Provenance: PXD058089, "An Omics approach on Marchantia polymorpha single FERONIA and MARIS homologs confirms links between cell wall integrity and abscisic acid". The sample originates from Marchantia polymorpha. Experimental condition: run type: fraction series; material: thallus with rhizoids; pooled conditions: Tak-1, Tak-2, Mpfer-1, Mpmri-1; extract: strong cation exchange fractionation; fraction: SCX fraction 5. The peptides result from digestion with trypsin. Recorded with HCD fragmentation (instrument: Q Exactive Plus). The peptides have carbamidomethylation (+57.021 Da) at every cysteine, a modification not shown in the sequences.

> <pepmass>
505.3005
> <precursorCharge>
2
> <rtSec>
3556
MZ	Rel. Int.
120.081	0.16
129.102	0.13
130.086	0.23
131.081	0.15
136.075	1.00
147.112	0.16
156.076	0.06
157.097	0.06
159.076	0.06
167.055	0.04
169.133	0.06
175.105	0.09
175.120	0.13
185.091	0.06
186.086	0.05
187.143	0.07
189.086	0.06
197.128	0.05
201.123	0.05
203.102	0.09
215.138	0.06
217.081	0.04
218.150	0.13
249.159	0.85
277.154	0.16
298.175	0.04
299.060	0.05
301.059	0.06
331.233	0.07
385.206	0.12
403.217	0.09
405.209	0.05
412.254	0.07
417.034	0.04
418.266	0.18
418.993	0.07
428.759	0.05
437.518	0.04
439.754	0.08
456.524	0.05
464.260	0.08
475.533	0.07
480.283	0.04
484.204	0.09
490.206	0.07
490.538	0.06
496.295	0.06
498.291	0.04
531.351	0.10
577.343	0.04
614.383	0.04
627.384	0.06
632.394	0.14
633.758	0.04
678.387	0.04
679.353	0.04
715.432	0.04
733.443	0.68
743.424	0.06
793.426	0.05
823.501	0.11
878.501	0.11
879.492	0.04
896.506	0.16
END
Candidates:
- LYTTISIAK: 0.99
Mods: none
Chemical formula: C47H80N10O14
Explained intensity: 65%
Observed mass: 1008.586 Da
Identified fragments: y1 147.112; y2 218.150; y3 331.233; y4 418.266; y5 531.351; y6 632.394; y7 733.443; y8 896.506; b2 277.154; y1-H2O 129.102; y1-NH3 130.086; y2-NH3 201.123; y6-H2O 614.383; y7-H2O 715.432; y8-H2O 878.501; y8-H2O²⁺ 439.754; a2 249.159; parent-H2O²⁺ 496.295; internal-TT-H2O 185.091; internal-TI-CO 187.143; internal-TI-H2O 197.128; internal-TT 203.102; internal-TI 215.138; internal-TTIS 403.217; immonium Y 136.075